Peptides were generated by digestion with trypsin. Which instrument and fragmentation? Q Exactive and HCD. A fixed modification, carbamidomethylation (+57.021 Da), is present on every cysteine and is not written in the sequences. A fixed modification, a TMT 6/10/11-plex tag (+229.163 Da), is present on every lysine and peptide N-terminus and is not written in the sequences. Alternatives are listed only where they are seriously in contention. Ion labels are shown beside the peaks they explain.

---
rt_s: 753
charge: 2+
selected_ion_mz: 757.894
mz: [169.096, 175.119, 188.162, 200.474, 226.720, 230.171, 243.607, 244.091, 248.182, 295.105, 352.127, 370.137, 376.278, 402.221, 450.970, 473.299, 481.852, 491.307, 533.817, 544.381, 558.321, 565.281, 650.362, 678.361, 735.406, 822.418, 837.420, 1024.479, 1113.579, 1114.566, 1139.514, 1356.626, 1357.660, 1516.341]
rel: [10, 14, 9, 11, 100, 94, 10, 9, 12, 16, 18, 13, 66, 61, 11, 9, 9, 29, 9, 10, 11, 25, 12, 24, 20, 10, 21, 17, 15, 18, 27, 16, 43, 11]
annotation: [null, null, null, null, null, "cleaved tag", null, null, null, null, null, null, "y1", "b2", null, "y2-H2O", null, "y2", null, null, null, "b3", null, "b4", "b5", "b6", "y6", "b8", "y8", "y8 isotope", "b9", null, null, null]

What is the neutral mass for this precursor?
It is 1513.773 Da, since (m/z − 1.00728) × 2 gives that value.

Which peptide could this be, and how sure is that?
GDYLGSSDDK
Confidence: 99%

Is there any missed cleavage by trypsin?
No missed cleavages.

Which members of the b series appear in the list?
b2, b3, b4, b5, b6, b8 and b9.

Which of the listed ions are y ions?
y1, y2, y6 and y8.